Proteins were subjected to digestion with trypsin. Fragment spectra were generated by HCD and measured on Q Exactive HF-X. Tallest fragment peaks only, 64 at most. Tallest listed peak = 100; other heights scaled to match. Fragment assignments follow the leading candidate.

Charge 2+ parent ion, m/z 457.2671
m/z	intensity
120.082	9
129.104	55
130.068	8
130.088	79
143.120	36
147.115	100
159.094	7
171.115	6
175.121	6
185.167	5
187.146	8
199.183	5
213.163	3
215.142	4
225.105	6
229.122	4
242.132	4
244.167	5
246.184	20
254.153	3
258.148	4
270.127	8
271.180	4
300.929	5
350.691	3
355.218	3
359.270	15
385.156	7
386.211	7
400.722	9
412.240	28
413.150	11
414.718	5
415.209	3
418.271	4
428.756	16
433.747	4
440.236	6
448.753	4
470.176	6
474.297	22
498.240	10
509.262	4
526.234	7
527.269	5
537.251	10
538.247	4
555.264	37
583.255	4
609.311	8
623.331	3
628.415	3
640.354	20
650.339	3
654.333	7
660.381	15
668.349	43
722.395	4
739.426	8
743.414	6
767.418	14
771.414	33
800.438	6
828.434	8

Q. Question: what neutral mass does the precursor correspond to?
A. It is 912.520 Da, since (m/z − 1.00728) × 2 gives that value.

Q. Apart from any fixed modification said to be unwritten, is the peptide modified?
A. Yes, list dehydration on T3.

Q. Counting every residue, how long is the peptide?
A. It has 8 residues.

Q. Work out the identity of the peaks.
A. y1 +K (147.115) | y2 +V (246.184) | y3 +L (359.270) | y4 +D (474.297) | y5 +W (660.381) | y6 +T[Dehydrated] (743.414) | y7^2+ +I (428.756) | b2 +GI (171.115) | b3 +T[Dehydrated] (254.153) | b4 +W (440.236) | b5 +D (555.264) | b6 +L (668.349) | b7 +V (767.418) | y1-H2O (129.104) | y1-NH3 (130.088) | b5-H2O (537.251) | b6-H2O (650.339) | a2 (143.120) | a4 (412.240) | a5 (527.269) | a6 (640.354) | a7 (739.426) | precursor-NH3^2+ (448.753) | internal-LV-CO (185.167) | internal-LV (213.163) | internal-DL (229.122) | internal-T[Dehydrated]W-CO (242.132) | internal-T[Dehydrated]W (270.127) | internal-T[Dehydrated]WD (385.156) | internal-IT[Dehydrated]WD (498.240) | W immonium (159.094)

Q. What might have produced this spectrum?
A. GIT[Dehydrated]WDLVK
Match probability: 0.90

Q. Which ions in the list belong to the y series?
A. y1, y2, y3, y4, y5, y6 and y7.

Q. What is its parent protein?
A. dextransucrase (KIJ07_01180, A0ABS7V231, Leuconostoc gelidum), residues 1848 to 1855.

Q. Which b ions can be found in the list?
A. b2, b3, b4, b5, b6 and b7.